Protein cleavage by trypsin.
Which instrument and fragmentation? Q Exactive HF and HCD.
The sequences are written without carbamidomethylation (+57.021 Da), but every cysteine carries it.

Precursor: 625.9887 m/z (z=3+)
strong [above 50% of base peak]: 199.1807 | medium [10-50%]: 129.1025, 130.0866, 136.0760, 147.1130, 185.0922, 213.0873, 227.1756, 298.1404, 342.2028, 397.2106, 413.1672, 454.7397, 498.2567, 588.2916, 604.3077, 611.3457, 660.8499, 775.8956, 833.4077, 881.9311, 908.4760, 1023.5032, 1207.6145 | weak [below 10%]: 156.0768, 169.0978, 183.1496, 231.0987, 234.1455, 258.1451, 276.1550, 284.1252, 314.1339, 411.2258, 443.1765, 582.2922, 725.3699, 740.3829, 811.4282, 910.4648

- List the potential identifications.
  LPDTELGQQIRDAYEK
Confidence: 99%

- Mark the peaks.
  [(129.1025, "y(1)-H2O"), (130.0866, "y(1)-NH3"), (136.0760, "imm. Y"), (147.1130, "y(1)"), (183.1496, "a(2)"), (258.1451, "y(2)-H2O"), (276.1550, "y(2)"), (314.1339, "internal PDT"), (443.1765, "internal PDTE"), (588.2916, "y(15)+++"), (604.3077, "y(10)++"), (660.8499, "y(11)++"), (725.3699, "y(12)++"), (775.8956, "y(13)++"), (833.4077, "y(14)++"), (881.9311, "y(15)++"), (1207.6145, "y(10)")]
Probable co-eluting peptide: IIDPAELTYSK (2+, m/z 625.34): b(2) 227.1756, y(2) 234.1455, b(3) 342.2028, y(3) 397.2106, y(4) 498.2567, y(6) 740.3829, y(8) 908.4760, y(9) 1023.5032